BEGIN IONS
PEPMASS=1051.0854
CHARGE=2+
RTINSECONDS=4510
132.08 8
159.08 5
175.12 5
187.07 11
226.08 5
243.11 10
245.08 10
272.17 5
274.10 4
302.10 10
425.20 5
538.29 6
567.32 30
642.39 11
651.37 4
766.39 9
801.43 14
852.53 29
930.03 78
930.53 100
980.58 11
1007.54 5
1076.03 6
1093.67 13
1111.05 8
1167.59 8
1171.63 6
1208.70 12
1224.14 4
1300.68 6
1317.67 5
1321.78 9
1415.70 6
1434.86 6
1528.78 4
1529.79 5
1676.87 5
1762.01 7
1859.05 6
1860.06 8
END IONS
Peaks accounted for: 175.12 is y(1) +R | 642.39 is y(6) | 852.53 is y(8) +PL | 980.58 is y(9) +Q | 1093.67 is y(10) +L | 1208.70 is y(11) +D | 1321.78 is y(12) +L | 1434.86 is y(13) +L | 1762.01 is y(16) +PTE | 1859.05 is y(17) +P | 930.03 is y(17)(2+) | 243.11 is b(2) +NQ | 226.08 is b(2)-17 | 159.08 is int SA | 425.20 is int PPTE | 538.29 is int PPTEL | 651.37 is int PPTELL | 930.53 is y(17)(2+) iso1 | 1860.06 is y(17) iso1
Top candidate: NQPPTELLDLQPLPVSALR (firm)
Modifications: none; Monoisotopic mass: 2100.1579 Da; Precursor error: -0.8 ppm; Bond coverage: 10 of 18; Precursor neutral mass: 2100.156 Da; Residues whose order the peaks leave open: N1-Q2, P4-E6, P12-L13, P14-L18

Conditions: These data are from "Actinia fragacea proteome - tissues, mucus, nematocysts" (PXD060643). Organism of origin: Actinia fragacea. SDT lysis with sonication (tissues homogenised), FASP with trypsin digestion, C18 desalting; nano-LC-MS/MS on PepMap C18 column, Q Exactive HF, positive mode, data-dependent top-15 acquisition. Sample conditions: material: nematocysts; extract: SDT buffer protein extract, trypsin digest. The proteins were cleaved with trypsin. Acquired on Q Exactive HF.